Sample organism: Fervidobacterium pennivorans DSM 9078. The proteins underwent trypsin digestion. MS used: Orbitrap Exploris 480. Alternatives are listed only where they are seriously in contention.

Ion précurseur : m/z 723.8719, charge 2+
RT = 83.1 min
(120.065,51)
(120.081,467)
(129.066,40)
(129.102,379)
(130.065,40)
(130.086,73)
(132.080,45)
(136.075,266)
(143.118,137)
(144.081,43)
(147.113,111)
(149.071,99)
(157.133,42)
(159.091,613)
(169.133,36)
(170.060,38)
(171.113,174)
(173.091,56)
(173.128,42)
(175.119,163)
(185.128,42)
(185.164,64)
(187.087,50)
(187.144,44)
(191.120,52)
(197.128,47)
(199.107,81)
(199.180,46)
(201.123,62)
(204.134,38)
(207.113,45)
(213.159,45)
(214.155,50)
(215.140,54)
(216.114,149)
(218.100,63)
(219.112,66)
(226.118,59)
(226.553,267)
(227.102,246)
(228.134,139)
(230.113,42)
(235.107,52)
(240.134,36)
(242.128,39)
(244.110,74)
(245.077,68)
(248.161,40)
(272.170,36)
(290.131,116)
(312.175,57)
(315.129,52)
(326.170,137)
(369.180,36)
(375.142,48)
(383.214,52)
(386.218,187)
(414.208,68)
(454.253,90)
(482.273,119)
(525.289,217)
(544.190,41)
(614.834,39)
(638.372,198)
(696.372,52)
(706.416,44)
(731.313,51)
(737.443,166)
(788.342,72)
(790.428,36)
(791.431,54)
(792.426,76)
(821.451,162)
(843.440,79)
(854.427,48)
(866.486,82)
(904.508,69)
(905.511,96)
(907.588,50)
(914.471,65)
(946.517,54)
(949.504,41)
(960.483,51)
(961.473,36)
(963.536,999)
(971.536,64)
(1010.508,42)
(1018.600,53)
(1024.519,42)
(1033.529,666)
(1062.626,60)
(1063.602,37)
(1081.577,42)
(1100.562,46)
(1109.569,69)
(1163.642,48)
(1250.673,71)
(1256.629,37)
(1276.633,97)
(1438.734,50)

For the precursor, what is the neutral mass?
Neutral mass: 1445.729 Da; formula: (m/z − 1.00728) × 2.

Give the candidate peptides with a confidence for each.
VAGWPDDRIVFAT (very high, 99%)

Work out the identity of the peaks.
120.065: y1 +T; 706.416: y6; 821.451: y7 +D; 1033.529: y9 +PD; 1276.633: y11 +GW; 171.113: b2 +VA; 228.134: b3 +G; 414.208: b4 +W; 1010.508: b9; 1109.569: b10 +V; 1256.629: b11 +F; 173.091: y2-18; 143.118: a2; 386.218: a4; 1081.577: a10; 120.081: imm F; 159.091: imm W